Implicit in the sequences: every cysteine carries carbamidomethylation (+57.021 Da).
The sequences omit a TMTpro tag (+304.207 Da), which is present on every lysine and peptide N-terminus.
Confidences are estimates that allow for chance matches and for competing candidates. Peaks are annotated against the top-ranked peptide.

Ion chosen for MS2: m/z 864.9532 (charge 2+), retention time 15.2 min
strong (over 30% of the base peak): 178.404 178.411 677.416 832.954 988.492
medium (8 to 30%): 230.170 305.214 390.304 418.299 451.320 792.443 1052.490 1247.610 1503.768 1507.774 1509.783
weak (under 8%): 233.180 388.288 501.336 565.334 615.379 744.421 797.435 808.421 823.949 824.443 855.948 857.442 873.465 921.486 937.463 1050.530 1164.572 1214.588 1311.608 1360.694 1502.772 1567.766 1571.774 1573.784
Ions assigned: {"intact tag": 305.21, "a1+": 390.30, "b1+": 418.30, "y1+": 451.32, "b2-CH4SO+": 501.34, "b2+": 565.33, "b3-CH4SO+": 615.38, "y3+": 677.42, "b4-CH4SO+": 744.42, "y4+": 792.44, "b4+": 808.42, "prec-CH4SO++": 832.95, "prec-H2O++": 855.95, "b5-CH4SO+": 873.47, "y5+": 921.49, "b5+": 937.46, "b6-CH4SO+": 988.49, "y6+": 1050.53, "b6+": 1052.49, "y7+": 1164.57, "b8-CH4SO+": 1214.59, "y8-CH4SO+": 1247.61, "y8+": 1311.61}
Candidates, best first:
1. IM(ox)NEEDPEK (99%)
PTMs: oxidation on M2 | Formula: C61[13C]14H123N13[15N]4O26S | Monoisotopic mass: 1727.8897 Da | Precursor error: +1.2 ppm | Precursor neutral mass: 1727.892 Da

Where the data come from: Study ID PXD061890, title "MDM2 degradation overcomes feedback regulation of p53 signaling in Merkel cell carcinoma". The analysed material came from Homo sapiens. Proteolysis: trypsin. The fragmentation method was HCD, and the measurements were made on Orbitrap Fusion Lumos.